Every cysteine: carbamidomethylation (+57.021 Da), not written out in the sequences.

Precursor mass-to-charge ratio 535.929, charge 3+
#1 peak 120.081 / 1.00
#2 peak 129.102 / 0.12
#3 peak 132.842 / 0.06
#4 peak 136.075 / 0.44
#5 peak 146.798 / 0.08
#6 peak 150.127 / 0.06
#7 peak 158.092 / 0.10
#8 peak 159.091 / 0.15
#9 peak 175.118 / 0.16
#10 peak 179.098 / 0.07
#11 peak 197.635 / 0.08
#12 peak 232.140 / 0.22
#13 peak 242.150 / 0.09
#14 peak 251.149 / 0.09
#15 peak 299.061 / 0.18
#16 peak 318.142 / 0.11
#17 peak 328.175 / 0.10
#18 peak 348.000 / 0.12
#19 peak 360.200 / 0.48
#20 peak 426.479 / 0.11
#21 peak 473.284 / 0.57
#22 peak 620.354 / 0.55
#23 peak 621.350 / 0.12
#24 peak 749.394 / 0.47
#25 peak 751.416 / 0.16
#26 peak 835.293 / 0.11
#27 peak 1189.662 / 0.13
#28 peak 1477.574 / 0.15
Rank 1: QAYYLSMEFLQGR 99%
Modifications: none; Molecular formula: C73H108N18O21S; Intensity explained: 67%; Cleavages seen: 6 of 12; Neutral mass: 1604.765 Da
Fragment assignments:
#1 peak 120.081 / 1.00 Imm-F
#2 peak 129.102 / 0.12 unknown
#3 peak 132.842 / 0.06 unknown
#4 peak 136.075 / 0.44 Imm-Y
#5 peak 146.798 / 0.08 unknown
#6 peak 150.127 / 0.06 unknown
#7 peak 158.092 / 0.10 y1-NH3
#8 peak 159.091 / 0.15 unknown
#9 peak 175.118 / 0.16 y1
#10 peak 179.098 / 0.07 unknown
#11 peak 197.635 / 0.08 unknown
#12 peak 232.140 / 0.22 y2
#13 peak 242.150 / 0.09 internal LQ
#14 peak 251.149 / 0.09 unknown
#15 peak 299.061 / 0.18 unknown
#16 peak 318.142 / 0.11 unknown
#17 peak 328.175 / 0.10 unknown
#18 peak 348.000 / 0.12 unknown
#19 peak 360.200 / 0.48 y3
#20 peak 426.479 / 0.11 unknown
#21 peak 473.284 / 0.57 y4
#22 peak 620.354 / 0.55 y5
#23 peak 621.350 / 0.12 unknown
#24 peak 749.394 / 0.47 y6
#25 peak 751.416 / 0.16 unknown
#26 peak 835.293 / 0.11 unknown
#27 peak 1189.662 / 0.13 unknown
#28 peak 1477.574 / 0.15 unknown

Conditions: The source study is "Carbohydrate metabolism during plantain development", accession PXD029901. Source organism: Musa AAB Group. Recorded for this sample: material: fruit pulp; extract: phenol extraction, ammonium acetate precipitation, tryptic digest. Digested with trypsin. Mass spectrometer used: Q Exactive.